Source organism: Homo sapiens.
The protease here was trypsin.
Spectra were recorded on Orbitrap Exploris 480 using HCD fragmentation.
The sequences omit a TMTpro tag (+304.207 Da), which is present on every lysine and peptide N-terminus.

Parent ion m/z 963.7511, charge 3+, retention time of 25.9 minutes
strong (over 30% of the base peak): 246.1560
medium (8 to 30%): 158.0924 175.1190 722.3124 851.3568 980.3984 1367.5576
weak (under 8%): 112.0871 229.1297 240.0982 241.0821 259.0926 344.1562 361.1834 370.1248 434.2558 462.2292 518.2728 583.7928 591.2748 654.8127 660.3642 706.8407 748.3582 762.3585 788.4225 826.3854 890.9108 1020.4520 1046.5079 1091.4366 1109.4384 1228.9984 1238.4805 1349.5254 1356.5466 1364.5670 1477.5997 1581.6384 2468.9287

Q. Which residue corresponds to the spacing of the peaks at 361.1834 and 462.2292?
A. Subtraction gives 101.0458, which matches the residue mass of threonine (T) (101.0477).

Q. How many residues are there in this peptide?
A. 21 amino acid residues.

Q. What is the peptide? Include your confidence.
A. ESRQEEMNSQQEEEEMETDAR - 99%

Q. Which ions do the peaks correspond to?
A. 112.09 = imm(R-NH3), 158.09 = y1-NH3, 175.12 = y1, 229.13 = y2-NH3, 241.08 = int(EE-H2O), 246.16 = y2, 259.09 = int(EE), 344.16 = y3-NH3, 361.18 = y3, 434.26 = b1, 462.23 = y4, 591.27 = y5, 654.81 = b8 2+, 660.36 = b3-NH3, 722.31 = y6, 762.36 = b10 2+, 788.42 = b4-NH3, 826.39 = b11 2+, 851.36 = y7, 890.91 = b12 2+, 980.40 = y8, 1046.51 = b6-NH3, 1091.44 = y9-H2O, 1109.44 = y9, 1238.48 = y10, 1349.53 = y11-NH3, 1581.64 = y13

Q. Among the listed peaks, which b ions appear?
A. b1, b8, b10, b11 and b12.